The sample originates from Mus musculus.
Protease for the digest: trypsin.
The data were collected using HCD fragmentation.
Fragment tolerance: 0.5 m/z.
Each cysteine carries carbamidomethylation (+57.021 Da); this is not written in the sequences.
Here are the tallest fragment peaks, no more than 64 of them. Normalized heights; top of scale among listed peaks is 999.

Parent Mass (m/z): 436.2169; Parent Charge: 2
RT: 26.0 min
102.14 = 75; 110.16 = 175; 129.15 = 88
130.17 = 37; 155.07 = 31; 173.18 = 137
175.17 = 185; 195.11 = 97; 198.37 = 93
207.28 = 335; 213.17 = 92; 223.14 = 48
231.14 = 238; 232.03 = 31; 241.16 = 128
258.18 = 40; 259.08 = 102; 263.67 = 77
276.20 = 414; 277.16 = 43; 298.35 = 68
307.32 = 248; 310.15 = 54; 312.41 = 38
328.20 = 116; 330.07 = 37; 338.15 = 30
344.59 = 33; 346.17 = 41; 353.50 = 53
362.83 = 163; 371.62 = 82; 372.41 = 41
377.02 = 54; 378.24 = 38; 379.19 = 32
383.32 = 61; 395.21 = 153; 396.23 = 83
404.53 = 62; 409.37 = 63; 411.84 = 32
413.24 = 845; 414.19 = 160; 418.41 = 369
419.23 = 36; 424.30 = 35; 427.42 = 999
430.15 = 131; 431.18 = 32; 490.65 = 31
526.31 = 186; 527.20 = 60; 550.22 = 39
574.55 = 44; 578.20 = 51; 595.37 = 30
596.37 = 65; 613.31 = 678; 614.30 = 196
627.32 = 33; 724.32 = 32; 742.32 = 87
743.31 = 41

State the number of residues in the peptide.
Number of residues: 7.

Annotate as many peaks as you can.
102.14 [a(1)] | 110.16 [imm(H)] | 175.17 [y(1)] | 231.14 [a(2)] | 241.16 [b(2)-H2O] | 258.18 [y(2)-H2O] | 259.08 [b(2)] | 263.67 [y(4)++] | 276.20 [y(2)] | 307.32 [y(5)++] | 328.20 [b(3)-H2O] | 346.17 [b(3)] | 362.83 [y(6)-H2O++] | 371.62 [y(6)++] | 395.21 [y(3)-H2O] | 413.24 [y(3)] | 414.19 [y(3) isotope] | 427.42 [parent-H2O++] | 526.31 [y(4)] | 527.20 [y(4) isotope] | 578.20 [b(5)-H2O] | 595.37 [y(5)-H2O] | 613.31 [y(5)] | 614.30 [y(5) isotope] | 724.32 [y(6)-H2O] | 742.32 [y(6)] | 743.31 [y(6) isotope]

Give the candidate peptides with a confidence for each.
EESIHTR
Reliability: firm

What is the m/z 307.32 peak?
For m/z 307.32, the assignment is y(5)++: the last 5 residues (SIHTR), charge 2+.

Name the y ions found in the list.
y1, y2, y3, y4, y5 and y6.

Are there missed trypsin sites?
No missed cleavages.